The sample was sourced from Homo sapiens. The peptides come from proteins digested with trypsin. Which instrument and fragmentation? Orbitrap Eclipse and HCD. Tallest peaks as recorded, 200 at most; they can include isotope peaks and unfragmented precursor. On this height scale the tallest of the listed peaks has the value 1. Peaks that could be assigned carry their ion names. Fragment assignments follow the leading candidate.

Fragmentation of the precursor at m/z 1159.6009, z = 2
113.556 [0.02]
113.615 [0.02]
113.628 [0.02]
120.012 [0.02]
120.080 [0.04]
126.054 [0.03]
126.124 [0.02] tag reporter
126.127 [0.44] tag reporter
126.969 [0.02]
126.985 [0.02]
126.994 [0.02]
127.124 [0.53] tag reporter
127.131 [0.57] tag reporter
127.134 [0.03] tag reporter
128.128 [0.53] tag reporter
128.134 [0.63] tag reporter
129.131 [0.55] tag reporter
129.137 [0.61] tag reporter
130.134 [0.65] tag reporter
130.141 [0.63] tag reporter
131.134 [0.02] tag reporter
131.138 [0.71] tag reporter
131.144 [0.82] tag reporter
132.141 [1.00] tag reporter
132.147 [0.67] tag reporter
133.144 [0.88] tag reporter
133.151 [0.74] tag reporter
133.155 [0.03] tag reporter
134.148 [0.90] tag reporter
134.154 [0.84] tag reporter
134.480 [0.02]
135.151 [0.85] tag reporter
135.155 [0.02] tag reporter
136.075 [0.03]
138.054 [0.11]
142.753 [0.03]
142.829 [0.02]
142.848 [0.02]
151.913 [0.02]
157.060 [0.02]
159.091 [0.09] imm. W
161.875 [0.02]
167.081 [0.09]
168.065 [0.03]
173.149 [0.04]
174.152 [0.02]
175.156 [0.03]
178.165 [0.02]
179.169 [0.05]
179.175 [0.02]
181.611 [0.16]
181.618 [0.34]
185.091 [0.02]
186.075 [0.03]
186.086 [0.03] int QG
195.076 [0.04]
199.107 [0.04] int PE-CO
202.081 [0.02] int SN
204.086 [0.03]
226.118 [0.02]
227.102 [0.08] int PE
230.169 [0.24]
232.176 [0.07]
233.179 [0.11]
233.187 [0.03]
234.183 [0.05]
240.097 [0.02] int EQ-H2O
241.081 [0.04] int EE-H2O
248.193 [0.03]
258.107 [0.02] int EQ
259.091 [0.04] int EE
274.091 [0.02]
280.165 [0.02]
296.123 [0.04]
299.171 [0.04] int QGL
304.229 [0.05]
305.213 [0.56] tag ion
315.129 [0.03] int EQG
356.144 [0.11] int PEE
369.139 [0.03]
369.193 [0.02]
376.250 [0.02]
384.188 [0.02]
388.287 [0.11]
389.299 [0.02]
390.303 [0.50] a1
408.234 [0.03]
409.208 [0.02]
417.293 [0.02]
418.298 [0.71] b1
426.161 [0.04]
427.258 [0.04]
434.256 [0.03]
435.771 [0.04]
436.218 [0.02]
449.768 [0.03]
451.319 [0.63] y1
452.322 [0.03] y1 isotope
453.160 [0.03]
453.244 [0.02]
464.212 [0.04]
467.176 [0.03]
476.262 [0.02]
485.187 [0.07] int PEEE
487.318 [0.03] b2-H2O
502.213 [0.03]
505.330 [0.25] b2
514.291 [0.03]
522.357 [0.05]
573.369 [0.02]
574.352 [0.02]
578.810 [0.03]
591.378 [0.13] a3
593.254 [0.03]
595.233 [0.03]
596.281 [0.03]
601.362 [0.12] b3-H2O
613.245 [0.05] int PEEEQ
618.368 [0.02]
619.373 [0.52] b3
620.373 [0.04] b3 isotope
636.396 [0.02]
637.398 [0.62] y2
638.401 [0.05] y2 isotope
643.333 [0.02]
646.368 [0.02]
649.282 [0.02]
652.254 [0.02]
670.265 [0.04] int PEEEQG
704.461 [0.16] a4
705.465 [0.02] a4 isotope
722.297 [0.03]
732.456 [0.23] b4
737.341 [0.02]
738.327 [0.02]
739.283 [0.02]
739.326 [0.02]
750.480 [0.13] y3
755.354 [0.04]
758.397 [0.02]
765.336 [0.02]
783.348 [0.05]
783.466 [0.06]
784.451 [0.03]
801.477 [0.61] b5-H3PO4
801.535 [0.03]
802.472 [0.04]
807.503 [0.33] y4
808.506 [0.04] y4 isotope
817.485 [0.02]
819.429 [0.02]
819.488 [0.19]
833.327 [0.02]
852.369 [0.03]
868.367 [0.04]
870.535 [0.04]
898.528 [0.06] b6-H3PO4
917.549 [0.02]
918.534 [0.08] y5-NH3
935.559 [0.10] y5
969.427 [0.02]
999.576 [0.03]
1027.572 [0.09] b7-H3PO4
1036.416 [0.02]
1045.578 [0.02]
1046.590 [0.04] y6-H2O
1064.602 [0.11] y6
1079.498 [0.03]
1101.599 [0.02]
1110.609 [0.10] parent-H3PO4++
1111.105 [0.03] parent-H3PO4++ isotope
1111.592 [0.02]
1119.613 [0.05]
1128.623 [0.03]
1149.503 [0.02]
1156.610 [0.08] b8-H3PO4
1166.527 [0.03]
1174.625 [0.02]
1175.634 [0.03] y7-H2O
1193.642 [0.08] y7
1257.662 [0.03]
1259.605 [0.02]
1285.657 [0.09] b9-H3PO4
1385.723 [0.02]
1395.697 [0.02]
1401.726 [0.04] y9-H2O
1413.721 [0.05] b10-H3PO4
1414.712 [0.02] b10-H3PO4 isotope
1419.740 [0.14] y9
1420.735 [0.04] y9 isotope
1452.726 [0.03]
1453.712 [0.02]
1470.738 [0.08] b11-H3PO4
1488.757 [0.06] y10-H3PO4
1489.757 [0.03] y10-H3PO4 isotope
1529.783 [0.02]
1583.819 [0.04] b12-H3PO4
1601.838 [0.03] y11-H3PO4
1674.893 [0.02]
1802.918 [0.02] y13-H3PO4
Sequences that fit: {"(tmtpro)-ISNLS(ph)PEEEQGLWK(tmtpro)": 0.99}
Formula: C88[13C]14H163N20[15N]4O34P; Error: +0.9 ppm; Intensity explained: 82%; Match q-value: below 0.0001; Taxon: Homo sapiens; Measured neutral mass: 2317.187 Da; Stretches of unproven order: P6-E7